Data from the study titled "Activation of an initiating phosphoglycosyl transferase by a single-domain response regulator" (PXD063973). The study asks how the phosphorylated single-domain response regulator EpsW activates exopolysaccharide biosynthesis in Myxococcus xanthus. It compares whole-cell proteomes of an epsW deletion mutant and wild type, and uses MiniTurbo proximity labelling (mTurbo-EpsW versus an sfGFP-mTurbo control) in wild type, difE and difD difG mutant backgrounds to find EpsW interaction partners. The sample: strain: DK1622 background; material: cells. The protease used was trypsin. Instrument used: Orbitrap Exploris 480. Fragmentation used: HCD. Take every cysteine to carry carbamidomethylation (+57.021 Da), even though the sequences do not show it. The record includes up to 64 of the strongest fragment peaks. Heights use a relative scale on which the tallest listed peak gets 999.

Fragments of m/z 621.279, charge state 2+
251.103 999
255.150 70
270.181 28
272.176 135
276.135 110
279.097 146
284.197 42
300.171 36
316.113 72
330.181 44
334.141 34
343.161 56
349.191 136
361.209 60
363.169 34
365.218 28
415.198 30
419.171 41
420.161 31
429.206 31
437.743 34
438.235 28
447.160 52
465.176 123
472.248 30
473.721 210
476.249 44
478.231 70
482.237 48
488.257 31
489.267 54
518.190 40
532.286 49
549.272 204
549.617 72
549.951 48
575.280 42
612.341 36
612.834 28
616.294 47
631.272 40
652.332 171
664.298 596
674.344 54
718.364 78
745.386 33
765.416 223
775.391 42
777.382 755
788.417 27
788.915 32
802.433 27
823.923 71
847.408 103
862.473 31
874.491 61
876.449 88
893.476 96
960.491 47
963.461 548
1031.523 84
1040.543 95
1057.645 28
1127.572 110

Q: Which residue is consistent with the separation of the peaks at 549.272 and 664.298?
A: The gap comes to 115.026. The residue that fits is aspartate (D), residue mass 115.027.

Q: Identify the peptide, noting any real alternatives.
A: DYWLDAEMAK (0.99)

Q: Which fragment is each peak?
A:
251.103	a2
272.176	int(WL-28)
279.097	b2
300.171	int(WL)
316.113	int(DAE)
349.191	y3
415.198	int(WLD)
465.176	b3
473.721	y8-17^2
478.231	y4
482.237	y8^2
549.272	y5
664.298	y6
777.382	y7
963.461	y8

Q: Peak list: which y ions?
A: y3, y4, y5, y6, y7 and y8.

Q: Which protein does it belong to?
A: Acetyl-coenzyme A synthetase (acsA, Q1D030), residues 233 to 242.

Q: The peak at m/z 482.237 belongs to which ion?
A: m/z 482.237, ion y8^2, the last 8 residues (WLDAEMAK), charge 2+.